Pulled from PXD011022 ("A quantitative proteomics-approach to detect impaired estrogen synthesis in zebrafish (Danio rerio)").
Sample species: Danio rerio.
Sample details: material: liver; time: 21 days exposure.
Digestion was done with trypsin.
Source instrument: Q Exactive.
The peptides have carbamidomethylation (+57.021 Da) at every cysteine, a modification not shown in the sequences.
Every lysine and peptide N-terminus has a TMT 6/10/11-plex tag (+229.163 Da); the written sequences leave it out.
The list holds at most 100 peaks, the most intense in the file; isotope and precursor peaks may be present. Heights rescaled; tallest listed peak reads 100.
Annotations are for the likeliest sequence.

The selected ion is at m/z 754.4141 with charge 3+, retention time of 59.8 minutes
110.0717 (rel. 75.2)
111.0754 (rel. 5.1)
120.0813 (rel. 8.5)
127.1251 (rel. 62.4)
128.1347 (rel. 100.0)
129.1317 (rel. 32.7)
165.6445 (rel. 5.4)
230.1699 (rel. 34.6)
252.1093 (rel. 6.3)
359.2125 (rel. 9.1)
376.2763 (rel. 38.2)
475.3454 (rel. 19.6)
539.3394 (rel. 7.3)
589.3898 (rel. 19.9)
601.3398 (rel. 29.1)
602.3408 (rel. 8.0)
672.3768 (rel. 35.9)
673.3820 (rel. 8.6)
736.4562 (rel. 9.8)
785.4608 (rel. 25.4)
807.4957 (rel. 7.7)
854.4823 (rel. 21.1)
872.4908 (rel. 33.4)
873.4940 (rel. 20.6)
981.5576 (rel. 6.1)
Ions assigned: 128.1347 = tag reporter, 110.0717 = immonium H, 127.1251 = tag reporter, 376.2763 = y1, 672.3768 = b4, 230.1699 = whole tag, 872.4908 = b6, 129.1317 = tag reporter, 601.3398 = b3, 785.4608 = b5, 854.4823 = b6-H2O, 873.4940 = b6 M+1, 589.3898 = y3, 475.3454 = y2, 736.4562 = y4, 359.2125 = b1, 673.3820 = b4 M+1, 120.0813 = immonium F, 602.3408 = b3 M+1, 807.4957 = y5, 252.1093 = int(HN), 111.0754 = immonium H M+1
Sequence: EIEAISHNPSFAFNVK - 0.99
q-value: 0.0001; Source protein: Uncharacterized protein col6a3 isoform X1 (col6a3, A0AC58GGD6); Location: 785-800; Taxon: Danio rerio; Order not shown by the fragments: I2-E3, H7-F11